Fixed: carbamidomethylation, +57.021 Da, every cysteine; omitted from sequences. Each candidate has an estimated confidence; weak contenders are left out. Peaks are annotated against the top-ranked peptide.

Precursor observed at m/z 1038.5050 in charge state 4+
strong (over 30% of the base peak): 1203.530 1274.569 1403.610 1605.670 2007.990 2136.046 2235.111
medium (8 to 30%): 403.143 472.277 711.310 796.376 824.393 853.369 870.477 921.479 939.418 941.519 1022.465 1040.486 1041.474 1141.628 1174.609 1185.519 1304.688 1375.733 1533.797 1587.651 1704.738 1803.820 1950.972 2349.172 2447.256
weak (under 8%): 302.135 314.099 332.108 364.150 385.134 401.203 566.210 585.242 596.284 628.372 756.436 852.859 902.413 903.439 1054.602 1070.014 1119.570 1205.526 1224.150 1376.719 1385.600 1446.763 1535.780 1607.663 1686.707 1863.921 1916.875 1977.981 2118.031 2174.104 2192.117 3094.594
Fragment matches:
472.277 y4
628.372 y5
756.436 y6
870.477 y7
941.519 y8
1054.602 y9
1141.628 y10
1304.688 y11
1375.733 y12
1446.763 y13
1533.797 y14
1863.921 y17
1950.972 y18
2007.990 y19
2136.046 y21
2235.111 y22
1174.609 y23++
2447.256 y24
1224.150 y24++
596.284 b4
711.310 b5
824.393 b6
939.418 b7
1040.486 b8
1203.530 b9
1274.569 b10
1403.610 b11
1605.670 b13
1704.738 b14
852.859 b14++
1803.820 b15
902.413 b15++
1916.875 b16
2118.031 y21-H2O
1022.465 b8-H2O
1185.519 b9-H2O
1385.600 b11-H2O
1587.651 b13-H2O
1686.707 b14-H2O
302.135 int. SDV
314.099 int. ESD-H2O
332.108 int. ESD
364.150 int. YAE
401.203 int. SDVV
403.143 int. AESD
First choice: RYFEDLDTYAESDVVIVGAGSCGLSAAYSLANQRPDLK (almost certain)
Calculated monoisotopic mass: 4149.9953 Da
Precursor error: -1.1 ppm
Protein: Thiamine thiazole synthase (thi4, U6EAH4)
Location: 59-96
Residues whose order the peaks leave open: R1-E4, S12-D13, G18-A19, C22-L24, P35-K38

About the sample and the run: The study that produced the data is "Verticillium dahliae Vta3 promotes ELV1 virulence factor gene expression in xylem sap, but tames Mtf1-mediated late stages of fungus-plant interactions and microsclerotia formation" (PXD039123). Material from Verticillium dahliae JR2 was analysed. The protein sample was treated with trypsin for digestion. Instrument of acquisition: Q Exactive HF. These are deconvoluted peaks, so an ion of higher charge, the precursor included, can appear at its 1+ m/z.